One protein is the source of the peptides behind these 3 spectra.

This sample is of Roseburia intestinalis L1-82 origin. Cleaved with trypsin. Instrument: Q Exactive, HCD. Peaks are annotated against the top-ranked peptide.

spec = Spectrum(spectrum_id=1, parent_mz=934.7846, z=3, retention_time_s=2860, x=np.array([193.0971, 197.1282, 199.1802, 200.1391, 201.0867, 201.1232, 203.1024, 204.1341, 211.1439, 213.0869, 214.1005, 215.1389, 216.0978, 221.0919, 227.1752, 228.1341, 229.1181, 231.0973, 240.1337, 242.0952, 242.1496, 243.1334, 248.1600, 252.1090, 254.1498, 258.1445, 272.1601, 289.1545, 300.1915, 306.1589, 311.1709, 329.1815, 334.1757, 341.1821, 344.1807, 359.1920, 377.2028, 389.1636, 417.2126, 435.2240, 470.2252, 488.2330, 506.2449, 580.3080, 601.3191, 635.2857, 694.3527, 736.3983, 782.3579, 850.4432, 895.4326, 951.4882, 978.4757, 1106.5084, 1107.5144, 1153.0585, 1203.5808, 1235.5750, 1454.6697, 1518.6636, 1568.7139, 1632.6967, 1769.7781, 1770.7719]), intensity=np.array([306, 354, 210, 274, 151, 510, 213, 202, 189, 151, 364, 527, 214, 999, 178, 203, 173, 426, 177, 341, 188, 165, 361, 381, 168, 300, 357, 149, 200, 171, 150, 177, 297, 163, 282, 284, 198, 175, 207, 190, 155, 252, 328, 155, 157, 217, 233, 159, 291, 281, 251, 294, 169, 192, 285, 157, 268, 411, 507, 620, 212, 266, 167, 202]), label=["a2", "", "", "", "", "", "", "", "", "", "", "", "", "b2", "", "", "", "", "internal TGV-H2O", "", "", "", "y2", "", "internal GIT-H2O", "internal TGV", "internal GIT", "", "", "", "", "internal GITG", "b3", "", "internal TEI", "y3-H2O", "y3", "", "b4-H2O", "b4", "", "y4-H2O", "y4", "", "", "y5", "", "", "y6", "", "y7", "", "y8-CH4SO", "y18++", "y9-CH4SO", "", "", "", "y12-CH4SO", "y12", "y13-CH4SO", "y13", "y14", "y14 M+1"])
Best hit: YGITGVTEIVHNPSYEM(ox)LFEEETK
Certainty: 99%

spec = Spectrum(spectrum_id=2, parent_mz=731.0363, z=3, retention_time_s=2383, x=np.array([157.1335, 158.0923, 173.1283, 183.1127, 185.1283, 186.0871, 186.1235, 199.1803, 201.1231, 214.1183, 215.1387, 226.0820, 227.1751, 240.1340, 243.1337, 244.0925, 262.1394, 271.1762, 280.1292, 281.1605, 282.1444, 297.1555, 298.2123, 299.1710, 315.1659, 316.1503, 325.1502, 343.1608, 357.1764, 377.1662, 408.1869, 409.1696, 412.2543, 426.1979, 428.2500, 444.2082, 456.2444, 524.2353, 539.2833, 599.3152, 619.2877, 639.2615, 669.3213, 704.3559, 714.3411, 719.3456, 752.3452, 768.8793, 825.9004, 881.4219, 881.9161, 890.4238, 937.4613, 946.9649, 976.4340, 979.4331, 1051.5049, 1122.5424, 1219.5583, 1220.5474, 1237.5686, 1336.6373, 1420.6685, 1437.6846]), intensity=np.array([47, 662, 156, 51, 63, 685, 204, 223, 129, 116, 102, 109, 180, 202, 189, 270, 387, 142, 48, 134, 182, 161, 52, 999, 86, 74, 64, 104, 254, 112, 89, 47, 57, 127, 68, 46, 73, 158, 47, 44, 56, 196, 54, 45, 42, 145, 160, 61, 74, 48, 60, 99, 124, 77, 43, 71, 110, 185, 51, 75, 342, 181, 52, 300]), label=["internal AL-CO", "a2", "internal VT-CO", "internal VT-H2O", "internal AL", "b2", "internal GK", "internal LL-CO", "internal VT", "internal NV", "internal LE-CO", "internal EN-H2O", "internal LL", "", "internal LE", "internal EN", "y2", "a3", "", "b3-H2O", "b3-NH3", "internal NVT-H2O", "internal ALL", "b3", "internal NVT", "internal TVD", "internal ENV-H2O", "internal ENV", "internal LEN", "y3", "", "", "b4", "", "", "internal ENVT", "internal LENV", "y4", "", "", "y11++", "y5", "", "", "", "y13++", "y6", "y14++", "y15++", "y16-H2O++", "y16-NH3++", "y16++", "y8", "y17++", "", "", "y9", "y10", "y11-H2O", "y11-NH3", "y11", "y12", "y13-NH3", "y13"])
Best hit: NALLENVTVDANGKIDFDDK
Certainty: 99%

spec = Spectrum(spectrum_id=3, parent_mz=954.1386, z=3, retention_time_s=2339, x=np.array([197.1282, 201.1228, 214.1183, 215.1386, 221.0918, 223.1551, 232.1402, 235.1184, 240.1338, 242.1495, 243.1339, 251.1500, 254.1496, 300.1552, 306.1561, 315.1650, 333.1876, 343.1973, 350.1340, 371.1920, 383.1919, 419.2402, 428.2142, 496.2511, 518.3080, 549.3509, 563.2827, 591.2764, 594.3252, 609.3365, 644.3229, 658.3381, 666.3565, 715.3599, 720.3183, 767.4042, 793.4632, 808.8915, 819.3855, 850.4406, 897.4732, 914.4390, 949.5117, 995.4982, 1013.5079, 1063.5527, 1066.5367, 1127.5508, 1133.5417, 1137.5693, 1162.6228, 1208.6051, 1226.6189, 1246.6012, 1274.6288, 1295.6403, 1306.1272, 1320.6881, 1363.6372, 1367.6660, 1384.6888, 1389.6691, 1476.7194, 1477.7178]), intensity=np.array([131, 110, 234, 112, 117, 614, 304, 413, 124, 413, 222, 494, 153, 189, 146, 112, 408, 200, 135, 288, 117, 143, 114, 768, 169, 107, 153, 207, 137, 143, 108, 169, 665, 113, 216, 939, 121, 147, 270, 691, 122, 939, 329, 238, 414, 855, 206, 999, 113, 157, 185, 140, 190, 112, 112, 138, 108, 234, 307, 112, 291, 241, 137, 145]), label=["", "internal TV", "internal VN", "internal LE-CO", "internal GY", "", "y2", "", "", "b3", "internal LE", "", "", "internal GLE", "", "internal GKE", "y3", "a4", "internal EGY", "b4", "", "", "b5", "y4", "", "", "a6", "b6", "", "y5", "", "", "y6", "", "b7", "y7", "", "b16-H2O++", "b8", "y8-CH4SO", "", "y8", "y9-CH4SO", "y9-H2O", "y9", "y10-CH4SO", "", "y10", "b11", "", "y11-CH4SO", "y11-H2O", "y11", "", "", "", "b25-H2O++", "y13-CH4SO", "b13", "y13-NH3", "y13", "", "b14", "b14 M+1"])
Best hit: AGLEGYEVGKETELGTVNVM(ox)TGIYTGR
Certainty: 99%

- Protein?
  Phosphoenolpyruvate carboxykinase (ATP) (pckA, C7GDF5).

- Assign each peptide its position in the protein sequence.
  YGITGVTEIVHNPSYEMLFEEETK (9-32), AGLEGYEVGKETELGTVNVMTGIYTGR (33-59), NALLENVTVDANGKIDFDDK (301-320).

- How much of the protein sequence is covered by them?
  The coverage comes to 71 of 534 residues, or 13%.